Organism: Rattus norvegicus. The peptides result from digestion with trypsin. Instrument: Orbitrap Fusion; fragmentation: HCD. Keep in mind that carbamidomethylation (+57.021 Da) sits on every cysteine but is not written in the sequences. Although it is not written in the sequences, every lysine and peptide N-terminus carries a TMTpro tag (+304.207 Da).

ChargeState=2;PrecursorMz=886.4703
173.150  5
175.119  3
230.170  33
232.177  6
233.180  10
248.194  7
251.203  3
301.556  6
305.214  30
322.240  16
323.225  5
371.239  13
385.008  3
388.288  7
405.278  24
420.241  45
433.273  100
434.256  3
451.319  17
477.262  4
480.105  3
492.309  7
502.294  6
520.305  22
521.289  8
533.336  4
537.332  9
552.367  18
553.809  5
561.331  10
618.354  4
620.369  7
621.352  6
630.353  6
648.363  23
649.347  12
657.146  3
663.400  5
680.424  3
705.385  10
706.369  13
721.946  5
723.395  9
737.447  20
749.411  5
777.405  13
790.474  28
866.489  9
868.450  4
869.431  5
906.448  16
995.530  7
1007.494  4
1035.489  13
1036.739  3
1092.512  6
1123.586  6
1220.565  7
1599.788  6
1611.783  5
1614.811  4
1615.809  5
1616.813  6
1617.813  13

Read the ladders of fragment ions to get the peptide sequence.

Precursor: m/z 886.4703; charge: 2+; neutral mass: 1770.926 Da.

y series, C-terminal end first, starting from the mass of water plus a proton (19.018):
y1 451.319: +432.301 = K(+304.21)
y2 552.367: +101.048 = T
y3 680.424: +128.057 = Q
y4 737.447: +57.023 = G
y5 866.489: +129.042 = E
y6 995.530: +129.041 = E
y 1123.586: +128.056 = possibly Q, or A + G (order not shown)
From the last y ion to the intact peptide (MH+): 648.35 = a gap of unknown composition

The b ions, taken from the N-terminus, build up from a proton (1.007):
b1 420.241: +419.234 = D with the terminal +304.21
b2 521.289: +101.048 = T
b3 649.347: +128.058 = Q
b4 706.369: +57.022 = G
b5 777.405: +71.036 = A
b6 906.448: +129.043 = E
b7 1035.489: +129.041 = E
b8 1092.512: +57.023 = G
b9 1220.565: +128.053 = Q
Delta mass, final b ion to full peptide (MH+ minus water): 533.36 = possibly K(+304.21) + T (order not shown)

The assignment is DTQGAEEGQTK, and calculation gives its mass as 1770.925 Da.

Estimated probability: 0.99
Ion assignments:
m/z 420.241: b1
m/z 305.214: cleaved tag
m/z 737.447: y4
m/z 552.367: y2
m/z 451.319: y1
m/z 906.448: b6
m/z 777.405: b5
m/z 706.369: b4
m/z 1035.489: b7
m/z 649.347: b3
m/z 866.489: y5
m/z 521.289: b2
m/z 995.530: y6
m/z 1220.565: b9
m/z 621.352: a3
m/z 1092.512: b8
m/z 1123.586: y8
m/z 749.411: a5
m/z 663.400: y3-NH3
m/z 1007.494: a7
m/z 680.424: y3